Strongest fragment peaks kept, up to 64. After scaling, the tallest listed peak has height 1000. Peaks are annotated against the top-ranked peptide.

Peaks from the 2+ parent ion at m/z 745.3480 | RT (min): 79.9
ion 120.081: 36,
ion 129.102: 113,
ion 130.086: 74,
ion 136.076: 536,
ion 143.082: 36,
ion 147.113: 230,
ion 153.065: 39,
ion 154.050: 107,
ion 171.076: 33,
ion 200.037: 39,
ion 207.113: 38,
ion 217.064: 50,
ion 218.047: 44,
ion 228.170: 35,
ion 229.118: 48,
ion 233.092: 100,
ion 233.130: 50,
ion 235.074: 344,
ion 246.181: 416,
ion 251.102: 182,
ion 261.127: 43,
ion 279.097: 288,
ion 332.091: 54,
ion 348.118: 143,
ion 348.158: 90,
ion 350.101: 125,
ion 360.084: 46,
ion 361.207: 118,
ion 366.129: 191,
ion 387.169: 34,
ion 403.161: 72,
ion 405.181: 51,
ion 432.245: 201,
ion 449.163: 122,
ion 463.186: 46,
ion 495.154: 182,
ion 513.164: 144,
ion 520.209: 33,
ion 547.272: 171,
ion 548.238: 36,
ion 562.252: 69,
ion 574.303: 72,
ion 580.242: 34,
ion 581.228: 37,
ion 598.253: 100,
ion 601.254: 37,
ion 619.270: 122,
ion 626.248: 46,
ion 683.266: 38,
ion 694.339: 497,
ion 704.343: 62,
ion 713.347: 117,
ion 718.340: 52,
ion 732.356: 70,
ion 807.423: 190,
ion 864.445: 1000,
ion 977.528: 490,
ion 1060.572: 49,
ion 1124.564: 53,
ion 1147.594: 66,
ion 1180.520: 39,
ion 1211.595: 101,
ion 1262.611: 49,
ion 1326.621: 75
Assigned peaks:
147.113  y1 +K
246.181  y2 +V
361.207  y3 +D
432.245  y4 +A
547.272  y5 +D
694.339  y6 +F
807.423  y7 +I
864.445  y8 +G
977.528  y9 +L
1124.564  y10 +M[+15.9949]
1211.595  y11 +S
1326.621  y12 +D
279.097  b2 +YD
366.129  b3 +S
513.164  b4 +M[+15.9949]
626.248  b5 +L
683.266  b6 +G
129.102  y1-H2O
130.086  y1-NH3
228.170  y2-H2O
1060.572  y10-CH4SO
1147.594  y11-CH4SO
348.118  b3-H2O
449.163  b4-CH4SO
495.154  b4-H2O
562.252  b5-CH4SO
619.270  b6-CH4SO
732.356  b7-CH4SO
1180.520  b11-CH4SO
251.102  a2
598.253  a5
713.347  prec-CH4SO²⁺
217.064  internal SM[+15.9949]-H2O
233.130  internal M[+15.9949]L-CO
235.074  internal SM[+15.9949]
261.127  internal M[+15.9949]L
332.091  internal DSM[+15.9949]-H2O
348.158  internal SM[+15.9949]L
350.101  internal DSM[+15.9949]
405.181  internal SM[+15.9949]LG
463.186  internal DSM[+15.9949]L
120.081  immonium F
136.076  immonium Y
Peptide call: YDSM[+15.9949]LGIFDADVK
Certainty: 99%
PTMs: oxidation on M4
Calculated mass: 1488.6806 Da
Precursor mass error: +0.5 ppm
Share of listed intensity explained: 87%
Protein match: Glyceraldehyde-3-phosphate dehydrogenase (AXG93_4577s1050, A0A176W4W7)
Precursor neutral mass: 1488.681 Da
Stretches of unproven order: none

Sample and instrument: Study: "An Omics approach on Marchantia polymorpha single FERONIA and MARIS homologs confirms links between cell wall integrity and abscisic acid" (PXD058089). Species: Marchantia polymorpha. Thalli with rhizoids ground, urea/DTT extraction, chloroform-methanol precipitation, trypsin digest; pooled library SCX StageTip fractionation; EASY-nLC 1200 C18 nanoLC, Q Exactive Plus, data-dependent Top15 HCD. Recorded for this sample: run type: fraction series; material: thallus with rhizoids; pooled conditions: Tak-1, Tak-2, Mpfer-1, Mpmri-1; extract: strong cation exchange fractionation; fraction: SCX fraction 5. The peptides come from proteins digested with trypsin. Instrument = Q Exactive Plus; fragmentation = HCD.